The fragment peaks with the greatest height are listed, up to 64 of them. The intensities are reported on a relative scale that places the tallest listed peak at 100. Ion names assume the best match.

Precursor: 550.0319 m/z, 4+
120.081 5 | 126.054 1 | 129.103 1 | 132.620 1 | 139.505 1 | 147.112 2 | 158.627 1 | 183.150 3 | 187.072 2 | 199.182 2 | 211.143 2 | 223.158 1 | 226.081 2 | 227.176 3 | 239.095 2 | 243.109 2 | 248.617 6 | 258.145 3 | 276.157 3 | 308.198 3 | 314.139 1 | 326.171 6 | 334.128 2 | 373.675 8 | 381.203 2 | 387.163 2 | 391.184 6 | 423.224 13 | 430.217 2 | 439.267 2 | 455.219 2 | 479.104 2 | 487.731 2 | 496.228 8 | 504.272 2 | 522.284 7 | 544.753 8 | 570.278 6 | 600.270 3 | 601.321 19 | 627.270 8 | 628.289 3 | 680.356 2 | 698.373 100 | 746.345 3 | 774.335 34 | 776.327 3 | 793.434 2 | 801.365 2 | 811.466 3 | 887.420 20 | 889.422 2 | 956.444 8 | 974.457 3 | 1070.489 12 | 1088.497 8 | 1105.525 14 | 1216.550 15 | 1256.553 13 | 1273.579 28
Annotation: y1 +K = 147.112, y2 +E = 276.157, y3 +D = 391.184, y4 +I = 504.272, y5 +P = 601.321, y6 +P = 698.373, y7 +L = 811.466, b3 +RSH = 381.203, b4 +D = 496.228, b4^2 = 248.617, b5 +M = 627.270, b5^2 = 314.139, b6 +F = 774.335, b7 +L = 887.420, b8 +S = 974.457, b8^2 = 487.731, b9 +N = 1088.497, b9^2 = 544.753, b10 +Q = 1216.550, b11 +G = 1273.579, y1-H2O = 129.103, y2-H2O = 258.145, y6-H2O = 680.356, b8-H2O = 956.444, b9-H2O = 1070.489, b10-NH3^2 = 600.270, b11-NH3 = 1256.553, b11-H2O^2 = 628.289, a6 = 746.345, internal-LP-CO = 183.150, internal-LL-CO = 199.182, internal-LP = 211.143, internal-LL = 227.176, internal-NQ = 243.109, internal-LPP = 308.198, internal-PID = 326.171, internal-SNQG = 387.163, internal-PPID = 423.224, internal-PIDE = 455.219, immonium F = 120.081
Candidate: RSHDMFLSNQGLLPPIDEK
Conf.: high, 99%
Theoretical neutral mass: 2196.0997 Da; Mass error: -0.6 ppm; Matched intensity: 86%; Backbone bonds with an ion: 16 of 18; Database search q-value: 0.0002; Measured neutral mass: 2196.098 Da; Order not shown by the fragments: R1-H3

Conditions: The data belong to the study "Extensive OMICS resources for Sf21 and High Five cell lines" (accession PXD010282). The study's record names Spodoptera frugiperda and Trichoplusia ni. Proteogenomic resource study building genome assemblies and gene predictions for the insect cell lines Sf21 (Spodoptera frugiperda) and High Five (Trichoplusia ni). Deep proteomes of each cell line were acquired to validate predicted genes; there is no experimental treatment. Sample details: strain: High Five; material: cells; extract: tryptic peptides, high pH reversed-phase prefractionated; method: MaxQuant Andromeda peak list, HCD FTMS. Enzymatic digestion was performed using trypsin. The peak lists were processed by MaxQuant, which moves fragments of known charge to their 1+ m/z.